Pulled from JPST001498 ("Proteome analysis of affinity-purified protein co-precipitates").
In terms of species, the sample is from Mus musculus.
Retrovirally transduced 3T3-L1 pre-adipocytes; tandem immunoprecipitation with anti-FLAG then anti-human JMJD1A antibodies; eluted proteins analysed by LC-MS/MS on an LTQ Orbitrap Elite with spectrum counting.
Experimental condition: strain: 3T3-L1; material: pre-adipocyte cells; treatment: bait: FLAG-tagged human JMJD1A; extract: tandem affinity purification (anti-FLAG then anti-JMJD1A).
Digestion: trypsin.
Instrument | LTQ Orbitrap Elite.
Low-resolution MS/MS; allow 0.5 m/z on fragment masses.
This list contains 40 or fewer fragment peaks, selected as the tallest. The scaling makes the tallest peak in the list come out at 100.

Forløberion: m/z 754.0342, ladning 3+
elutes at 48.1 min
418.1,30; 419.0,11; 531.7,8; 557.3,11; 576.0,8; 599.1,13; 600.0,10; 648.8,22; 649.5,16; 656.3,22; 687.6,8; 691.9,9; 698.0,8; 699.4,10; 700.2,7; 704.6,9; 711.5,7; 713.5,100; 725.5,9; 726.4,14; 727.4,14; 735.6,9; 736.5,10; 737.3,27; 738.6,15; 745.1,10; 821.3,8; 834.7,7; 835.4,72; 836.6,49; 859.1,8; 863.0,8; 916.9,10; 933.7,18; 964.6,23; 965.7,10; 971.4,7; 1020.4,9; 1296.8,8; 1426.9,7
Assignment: SALRVEPEDAEVEPSNFAGSR [90%]
Modified residues: none
Molecular formula: C95H150N28O36
Theoretical neutral mass: 2259.0768 Da
Mass error: +1.8 ppm
Bond coverage: 6 of 20
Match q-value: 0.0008
Species: Mus musculus
Measured neutral mass: 2259.081 Da
Order not fixed by the main ion series: S1-R4, V5-E6, P7-V12, S15-A18, G19-R21
Fragment matches:
ion	m/z
y8^2	418.1
b12^2	648.8
b6	656.3
b13-18^2	704.6
b13^2	713.5
b7-17	736.5
y7	738.6
y8	835.4
y8 iso1	836.6
y17^2	916.9
y9	964.6
y9 iso1	965.7
b18^2	971.4
b12	1296.8